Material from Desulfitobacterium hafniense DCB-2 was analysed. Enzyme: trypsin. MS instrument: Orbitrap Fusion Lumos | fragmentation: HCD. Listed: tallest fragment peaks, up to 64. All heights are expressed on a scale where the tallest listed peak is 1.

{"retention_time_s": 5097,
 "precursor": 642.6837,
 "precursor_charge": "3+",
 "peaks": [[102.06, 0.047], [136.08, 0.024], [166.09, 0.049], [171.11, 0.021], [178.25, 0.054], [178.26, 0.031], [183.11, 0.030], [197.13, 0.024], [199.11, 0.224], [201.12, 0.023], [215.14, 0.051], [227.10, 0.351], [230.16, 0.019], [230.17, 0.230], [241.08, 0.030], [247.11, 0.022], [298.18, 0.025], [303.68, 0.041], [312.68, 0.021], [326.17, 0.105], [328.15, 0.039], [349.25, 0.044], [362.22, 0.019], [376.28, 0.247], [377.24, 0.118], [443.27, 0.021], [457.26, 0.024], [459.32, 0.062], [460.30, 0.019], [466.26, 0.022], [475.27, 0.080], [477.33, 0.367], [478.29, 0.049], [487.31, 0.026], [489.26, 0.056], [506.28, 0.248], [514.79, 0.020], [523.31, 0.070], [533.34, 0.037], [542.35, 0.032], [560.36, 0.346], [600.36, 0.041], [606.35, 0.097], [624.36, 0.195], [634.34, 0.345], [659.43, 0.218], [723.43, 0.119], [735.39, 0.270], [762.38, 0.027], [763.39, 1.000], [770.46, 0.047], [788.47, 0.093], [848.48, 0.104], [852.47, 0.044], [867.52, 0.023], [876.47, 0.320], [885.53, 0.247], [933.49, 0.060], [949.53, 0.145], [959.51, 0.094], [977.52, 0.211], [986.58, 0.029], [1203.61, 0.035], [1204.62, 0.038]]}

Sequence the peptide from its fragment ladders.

For precursor m/z 642.6837 and charge 3+: neutral mass 1925.029 Da.

Start at 19.018 (water plus a proton) and follow the y series from the C-terminus:
y1 376.28: +357.26 = K(+229.16)
y2 477.33: +101.05 = T
y3 624.36: +147.03 = M(+15.99)
y4 723.43: +99.07 = V
y5 852.47: +129.04 = E
y6 949.53: +97.06 = P
Delta (MH+ - last y): 976.51 = a gap that this step does not resolve

The b ions, taken from the N-terminus, build up from a proton (1.007):
b1 377.24: +376.23 = F with the terminal +229.16
b2 506.28: +129.04 = E
b3 634.34: +128.06 = Q
b4 763.39: +129.05 = E
b5 876.47: +113.08 = L/I
b6 977.52: +101.05 = T
b8 1203.61: +226.09 = possibly E + P

Spectrum assigned to [+229.1629]-FEQEITPEVM[+15.9949]TK[+229.1629] (calc. 1925.022 Da). The masses do not tell L from I, so that choice is not read from the ladders.

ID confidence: 99%
Peak annotations:
* 376.28 = y_1
* 477.33 = y_2
* 624.36 = y_3
* 312.68 = y_3++
* 723.43 = y_4
* 362.22 = y_4++
* 852.47 = y_5
* 949.53 = y_6
* 475.27 = y_6++
* 377.24 = b_1
* 506.28 = b_2
* 634.34 = b_3
* 763.39 = b_4
* 876.47 = b_5
* 977.52 = b_6
* 1203.61 = b_8
* 459.32 = y_2-H2O
* 460.30 = y_2-NH3
* 230.16 = y_2-H2O++
* 560.36 = y_3-CH4SO
* 303.68 = y_3-H2O++
* 659.43 = y_4-CH4SO
* 788.47 = y_5-CH4SO
* 885.53 = y_6-CH4SO
* 443.27 = y_6-CH4SO++
* 466.26 = y_6-H2O++
* 986.58 = y_7-CH4SO
* 959.51 = b_6-H2O
* 349.25 = a_1
* 478.29 = a_2
* 606.35 = a_3
* 735.39 = a_4
* 848.48 = a_5
* 171.11 = internal TP-CO
* 197.13 = internal IT-H2O
* 199.11 = internal TP
* 215.14 = internal IT
* 227.10 = internal PE
* 247.11 = internal VM[+15.9949]
* 326.17 = internal PEV
* 328.15 = internal TPE
* 102.06 = immonium E
* 230.17 = cleaved tag
* 1204.62 = b_8 M+1